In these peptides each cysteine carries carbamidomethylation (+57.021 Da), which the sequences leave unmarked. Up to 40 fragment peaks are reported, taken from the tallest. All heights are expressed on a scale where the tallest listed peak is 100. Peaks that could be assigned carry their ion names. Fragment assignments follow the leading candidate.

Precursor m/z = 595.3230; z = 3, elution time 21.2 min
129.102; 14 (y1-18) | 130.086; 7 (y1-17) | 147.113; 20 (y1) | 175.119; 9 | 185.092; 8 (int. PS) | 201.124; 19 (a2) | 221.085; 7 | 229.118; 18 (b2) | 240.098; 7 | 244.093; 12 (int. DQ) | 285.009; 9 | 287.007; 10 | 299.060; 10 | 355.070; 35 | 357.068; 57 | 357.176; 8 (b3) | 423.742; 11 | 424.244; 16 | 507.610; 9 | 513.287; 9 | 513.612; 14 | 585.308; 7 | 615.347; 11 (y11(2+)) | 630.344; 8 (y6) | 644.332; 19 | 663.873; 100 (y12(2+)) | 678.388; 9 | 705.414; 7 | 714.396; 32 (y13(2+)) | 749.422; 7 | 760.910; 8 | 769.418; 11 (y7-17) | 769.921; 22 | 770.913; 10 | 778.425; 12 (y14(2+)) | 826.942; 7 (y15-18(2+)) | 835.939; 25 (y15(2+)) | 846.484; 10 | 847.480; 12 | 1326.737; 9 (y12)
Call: LDQTPSEVKRPGETVK
Assignment confidence: 0.90
Error: -0.2 ppm; Explained intensity: 51%; Backbone bonds with an ion: 7 of 15; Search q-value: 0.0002; Observed mass: 1782.947 Da; Order not fixed by the main ion series: S6-R10, P11-V15

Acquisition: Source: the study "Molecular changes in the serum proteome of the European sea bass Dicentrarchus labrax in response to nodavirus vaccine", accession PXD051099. Organism: Dicentrarchus labrax. Experimental condition: material: blood serum. The protease used was trypsin. Which instrument? Orbitrap Exploris 480.